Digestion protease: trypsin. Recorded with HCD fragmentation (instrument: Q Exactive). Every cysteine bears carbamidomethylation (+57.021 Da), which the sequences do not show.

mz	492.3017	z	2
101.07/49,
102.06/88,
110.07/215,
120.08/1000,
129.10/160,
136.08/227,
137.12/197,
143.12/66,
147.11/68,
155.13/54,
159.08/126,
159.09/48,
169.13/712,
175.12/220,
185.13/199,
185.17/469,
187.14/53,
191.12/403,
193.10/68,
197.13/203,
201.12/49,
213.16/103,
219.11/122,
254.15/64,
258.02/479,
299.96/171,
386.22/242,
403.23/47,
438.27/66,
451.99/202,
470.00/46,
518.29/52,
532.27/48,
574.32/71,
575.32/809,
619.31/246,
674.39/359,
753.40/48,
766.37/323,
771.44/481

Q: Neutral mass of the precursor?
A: Mass (neutral) 982.589 Da, computed as (m/z − 1.00728) × 2.

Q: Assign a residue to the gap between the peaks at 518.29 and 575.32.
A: Difference 57.03, in line with glycine (G) (residue mass 57.02).

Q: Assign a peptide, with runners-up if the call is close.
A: {"LVPVGYGIR[+10.0083]": "confident, 99%"}

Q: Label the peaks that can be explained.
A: {"185.13": "y1", "518.29": "y4", "575.32": "y5", "674.39": "y6", "771.44": "y7", "386.22": "y7++", "213.16": "b2", "185.17": "a2", "254.15": "int(PVG)", "136.08": "imm. Y"}

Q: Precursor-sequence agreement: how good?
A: The mass error is +5.0 ppm, as the calculated m/z is 492.2992.

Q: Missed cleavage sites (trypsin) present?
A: None present.